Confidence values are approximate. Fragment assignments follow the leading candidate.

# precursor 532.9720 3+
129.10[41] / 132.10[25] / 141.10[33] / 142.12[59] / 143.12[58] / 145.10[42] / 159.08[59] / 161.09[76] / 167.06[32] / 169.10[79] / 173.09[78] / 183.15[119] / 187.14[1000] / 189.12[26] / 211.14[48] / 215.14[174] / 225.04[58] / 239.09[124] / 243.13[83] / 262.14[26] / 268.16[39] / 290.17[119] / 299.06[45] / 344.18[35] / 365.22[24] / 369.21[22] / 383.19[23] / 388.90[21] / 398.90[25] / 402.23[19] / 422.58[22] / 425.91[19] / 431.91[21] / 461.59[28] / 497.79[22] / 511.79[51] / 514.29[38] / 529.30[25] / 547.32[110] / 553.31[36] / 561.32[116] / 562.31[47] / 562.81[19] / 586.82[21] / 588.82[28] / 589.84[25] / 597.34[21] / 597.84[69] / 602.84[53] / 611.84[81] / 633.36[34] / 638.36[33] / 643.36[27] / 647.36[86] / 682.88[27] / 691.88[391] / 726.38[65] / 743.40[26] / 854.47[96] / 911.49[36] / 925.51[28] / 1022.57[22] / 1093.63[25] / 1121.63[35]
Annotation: none made
Proposed peptides: no confident match
Neutral mass: 1595.894 Da

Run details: The sample was taken from Homo sapiens. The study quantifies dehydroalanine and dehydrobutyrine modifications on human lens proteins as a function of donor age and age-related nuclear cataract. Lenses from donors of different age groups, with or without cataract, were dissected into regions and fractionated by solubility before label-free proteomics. Digestion enzyme: trypsin. The fragmentation method was HCD, and the measurements were made on Q Exactive.